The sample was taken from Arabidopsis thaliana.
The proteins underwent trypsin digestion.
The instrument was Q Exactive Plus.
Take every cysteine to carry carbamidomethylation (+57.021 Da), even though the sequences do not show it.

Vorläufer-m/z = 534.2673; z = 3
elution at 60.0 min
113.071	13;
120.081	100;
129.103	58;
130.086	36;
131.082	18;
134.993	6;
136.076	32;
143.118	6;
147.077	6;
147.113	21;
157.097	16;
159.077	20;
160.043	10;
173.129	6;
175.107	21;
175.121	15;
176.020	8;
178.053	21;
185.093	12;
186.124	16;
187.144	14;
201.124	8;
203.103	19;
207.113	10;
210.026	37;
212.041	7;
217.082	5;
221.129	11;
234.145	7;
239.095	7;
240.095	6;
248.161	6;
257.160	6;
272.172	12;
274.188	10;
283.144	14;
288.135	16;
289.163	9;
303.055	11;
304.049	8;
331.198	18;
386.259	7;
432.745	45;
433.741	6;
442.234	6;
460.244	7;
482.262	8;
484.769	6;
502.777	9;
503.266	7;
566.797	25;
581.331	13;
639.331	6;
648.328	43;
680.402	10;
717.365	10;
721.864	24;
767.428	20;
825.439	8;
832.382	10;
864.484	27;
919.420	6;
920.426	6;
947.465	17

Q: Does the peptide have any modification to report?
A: No, none to report.

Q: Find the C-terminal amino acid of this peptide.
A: It is lysine (K).

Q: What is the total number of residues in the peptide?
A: It contains 14 residues.

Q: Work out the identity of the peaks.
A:
imm. F: 120.081
y1-H2O: 129.103
y1-NH3: 130.086
a2: 131.082
imm. Y: 136.076
y1: 147.113
y3-H2O(2+): 157.097
b2: 159.077
int(PS): 185.093
int(GK): 186.124
y2: 234.145
b3-H2O: 288.135
y3: 331.198
y4-H2O: 442.234
y4: 460.244
y10(2+): 566.797
y11(2+): 648.328
y12(2+): 721.864
y8: 947.465

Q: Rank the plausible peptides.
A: GTFYGKTEEKEPSK
Estimated confidence: 0.99

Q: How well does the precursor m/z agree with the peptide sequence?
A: The deviation from the calculated m/z of 534.2666 is +1.3 ppm.

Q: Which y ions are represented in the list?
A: y1, y2, y3, y4, y8, y10, y11 and y12.

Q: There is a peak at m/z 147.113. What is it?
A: That's y1 at m/z 147.113, in other words the last residue (K), charge 1+.

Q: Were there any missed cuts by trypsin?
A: 2 left uncut: after K6 and K10.